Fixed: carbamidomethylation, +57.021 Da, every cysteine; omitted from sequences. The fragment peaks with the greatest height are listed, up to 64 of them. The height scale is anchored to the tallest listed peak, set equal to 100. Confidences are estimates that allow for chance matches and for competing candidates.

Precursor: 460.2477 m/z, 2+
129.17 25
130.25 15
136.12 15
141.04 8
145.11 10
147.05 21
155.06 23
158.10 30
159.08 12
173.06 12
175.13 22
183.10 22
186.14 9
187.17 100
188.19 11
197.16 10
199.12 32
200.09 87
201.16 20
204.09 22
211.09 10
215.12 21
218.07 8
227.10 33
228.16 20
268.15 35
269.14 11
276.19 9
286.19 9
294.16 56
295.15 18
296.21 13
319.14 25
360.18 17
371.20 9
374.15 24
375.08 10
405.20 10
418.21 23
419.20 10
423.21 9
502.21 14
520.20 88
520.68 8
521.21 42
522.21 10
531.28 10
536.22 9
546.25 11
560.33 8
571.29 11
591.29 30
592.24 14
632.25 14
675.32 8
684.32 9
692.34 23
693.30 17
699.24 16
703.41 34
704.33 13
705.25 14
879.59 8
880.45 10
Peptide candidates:
#1 NLTAPEFK (prob. 0.99)
Theoretical neutral mass: 918.4811 Da
Precursor mass error: -0.3 ppm
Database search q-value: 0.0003
Species: Trichodesmium erythraeum
Observed mass: 918.481 Da
Residues the ladder does not order: N1-L2
Matched peaks:
m/z 147.05: y(1)
m/z 200.09: a(2)
m/z 211.09: b(2)-NH3
m/z 228.16: b(2)
m/z 276.19: y(2)-H2O
m/z 294.16: y(2)
m/z 405.20: y(3)-H2O
m/z 423.21: y(3)
m/z 502.21: y(4)-H2O
m/z 520.20: y(4)
m/z 591.29: y(5)
m/z 592.24: y(5) 13C
m/z 675.32: y(6)-NH3
m/z 692.34: y(6)

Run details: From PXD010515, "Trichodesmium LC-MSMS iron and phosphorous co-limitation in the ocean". Species: Trichodesmium erythraeum IMS101. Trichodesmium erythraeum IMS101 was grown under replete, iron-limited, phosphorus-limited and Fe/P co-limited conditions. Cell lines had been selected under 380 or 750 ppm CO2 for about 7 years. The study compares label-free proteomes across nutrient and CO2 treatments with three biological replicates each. Experimental condition: strain: IMS101. Digestion of the proteins employed trypsin. Measured on Orbitrap Fusion. Fragment tolerance: 0.5 m/z.